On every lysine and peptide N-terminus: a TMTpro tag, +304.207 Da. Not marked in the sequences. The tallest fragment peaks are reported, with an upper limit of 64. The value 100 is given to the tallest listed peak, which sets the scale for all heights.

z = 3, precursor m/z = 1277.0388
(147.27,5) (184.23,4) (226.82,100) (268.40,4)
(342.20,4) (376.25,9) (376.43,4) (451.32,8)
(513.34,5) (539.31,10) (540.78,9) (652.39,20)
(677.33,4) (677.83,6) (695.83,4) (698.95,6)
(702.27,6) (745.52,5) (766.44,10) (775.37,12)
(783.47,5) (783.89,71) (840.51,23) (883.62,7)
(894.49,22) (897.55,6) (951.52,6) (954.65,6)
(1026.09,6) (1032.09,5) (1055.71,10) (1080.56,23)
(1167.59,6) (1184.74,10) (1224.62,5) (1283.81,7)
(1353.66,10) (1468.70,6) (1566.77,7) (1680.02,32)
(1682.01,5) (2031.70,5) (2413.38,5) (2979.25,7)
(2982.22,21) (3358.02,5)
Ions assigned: 342.20 [internal LVE] | 376.25 [b1] | 451.32 [y1] | 539.31 [b2] | 652.39 [b3] | 698.95 [y7^2] | 766.44 [b4] | 783.47 [y9-17^2] | 840.51 [y10^2] | 883.62 [y2] | 894.49 [b5] | 951.52 [b6] | 954.65 [y3] | 1026.09 [y13^2] | 1055.71 [y4] | 1080.56 [b7] | 1167.59 [b8] | 1184.74 [y5] | 1224.62 [b9] | 1283.81 [y6] | 1353.66 [b10] | 1566.77 [b12] | 1680.02 [y10]
Proposed peptide: AYINQGESGENVLVEEIPADLVETAKK - very strong
Theoretical neutral mass: 3828.0978 Da | Precursor mass error: -0.9 ppm | Bond coverage: 20 of 26 | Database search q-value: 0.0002 | Organism: Bdellovibrio bacteriovorus | Precursor neutral mass: 3828.095 Da | Stretches of unproven order: N11-V12, L13-V14, E15-I17, P18-D20

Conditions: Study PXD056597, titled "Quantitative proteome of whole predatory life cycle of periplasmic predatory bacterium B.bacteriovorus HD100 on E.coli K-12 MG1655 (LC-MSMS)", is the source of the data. Sample from Bdellovibrio bacteriovorus HD100. The sample: strain: HD100 and K-12 MG1655; material: cell pellet; genotype: wild type; medium: Ca/HEPES buffer. Proteins were digested with trypsin. Spectrometer: Orbitrap Fusion Lumos.